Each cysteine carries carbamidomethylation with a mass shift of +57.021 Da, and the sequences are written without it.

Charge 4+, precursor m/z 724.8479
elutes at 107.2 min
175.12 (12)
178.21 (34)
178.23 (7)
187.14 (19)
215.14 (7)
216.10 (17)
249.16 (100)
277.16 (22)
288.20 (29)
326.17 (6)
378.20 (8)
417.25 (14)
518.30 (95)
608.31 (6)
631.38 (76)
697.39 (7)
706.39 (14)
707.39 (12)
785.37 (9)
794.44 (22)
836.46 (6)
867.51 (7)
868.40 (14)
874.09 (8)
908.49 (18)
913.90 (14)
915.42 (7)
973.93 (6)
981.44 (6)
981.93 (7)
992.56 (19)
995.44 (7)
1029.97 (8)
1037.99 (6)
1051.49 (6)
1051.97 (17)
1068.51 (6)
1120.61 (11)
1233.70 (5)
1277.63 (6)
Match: YITLDEACKKAFLDCCNYITELR (highly likely)
Molecular formula: C126H198N32O40S3 | Theoretical neutral mass: 2895.3605 Da | Precursor mass error: +0.7 ppm | Explained intensity: 66% | Bond coverage: 10 of 22 | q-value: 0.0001 | Precursor neutral mass: 2895.362 Da | Residues whose order the peaks leave open: Y1-I2, L4-C15
Peak identities: 175.12 (y1); 187.14 (int(IT-CO)); 215.14 (int(IT)); 249.16 (a2); 277.16 (b2); 288.20 (y2); 378.20 (b3); 417.25 (y3); 518.30 (y4); 631.38 (y5); 794.44 (y6); 874.09 (y21+++); 908.49 (y7); 1051.49 (y8-NH3); 1051.97 (b17++); 1068.51 (y8)

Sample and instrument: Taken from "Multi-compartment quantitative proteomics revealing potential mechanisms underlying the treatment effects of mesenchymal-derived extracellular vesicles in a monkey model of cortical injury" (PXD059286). The biological material was derived from Macaca mulatta. High Select depletion of abundant plasma proteins, detergent-cocktail extraction, precipitation and on-pellet trypsin digestion (SEPOD); nano-LC on 65 cm CSH C18 column, 180 min gradient, Orbitrap Fusion Lumos DDA, 240k MS1, HCD MS2 in Orbitrap. Recorded for this sample: material: depleted plasma; health: cortical injury of primary motor cortex; time: 14 days after injury (before second infusion). The sample was digested using trypsin. Precursors were fragmented using HCD; instrument: Orbitrap Fusion Lumos.